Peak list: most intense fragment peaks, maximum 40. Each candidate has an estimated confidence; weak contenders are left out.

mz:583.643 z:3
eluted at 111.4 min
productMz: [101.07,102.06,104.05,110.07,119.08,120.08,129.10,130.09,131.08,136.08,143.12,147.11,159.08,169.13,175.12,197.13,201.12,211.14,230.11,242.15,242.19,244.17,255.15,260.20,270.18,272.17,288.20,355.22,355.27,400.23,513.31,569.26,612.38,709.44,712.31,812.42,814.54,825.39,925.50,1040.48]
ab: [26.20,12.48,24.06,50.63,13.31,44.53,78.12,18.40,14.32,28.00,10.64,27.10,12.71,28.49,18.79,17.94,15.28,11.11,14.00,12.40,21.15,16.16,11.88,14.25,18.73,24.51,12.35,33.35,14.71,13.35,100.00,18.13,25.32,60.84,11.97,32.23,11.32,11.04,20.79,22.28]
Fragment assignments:
101.07,imm Q
104.05,imm M
110.07,imm H
131.08,a2
159.08,b2
169.13,int. PV-CO
175.12,y1
197.13,int. PV
242.15,int. LQ
255.15,y2-NH3
272.17,y2
355.22,y6++
400.23,y3
513.31,y4
612.38,y5
709.44,y6
712.31,b7
825.39,b8
1040.48,b10
Call: GTMGN(+0.98)HLLTNPVLQPR
Confidence in the match: 0.90
PTMs: deamidation on N5 | Molecular formula: C75H125N23O23S | Theoretical neutral mass: 1747.9039 Da | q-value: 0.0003 | Taxon: Homo sapiens | Observed mass: 1747.907 Da | Residues whose order the peaks leave open: G1-T2, M3-L7, T9-N10

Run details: The sample analysed here came from Homo sapiens. Recorded for this sample: material: brain tissue; clinical group: idiopathic Parkinson's disease. Digest: trypsin. Spectra were acquired by HCD fragmentation; the instrument was Q Exactive HF.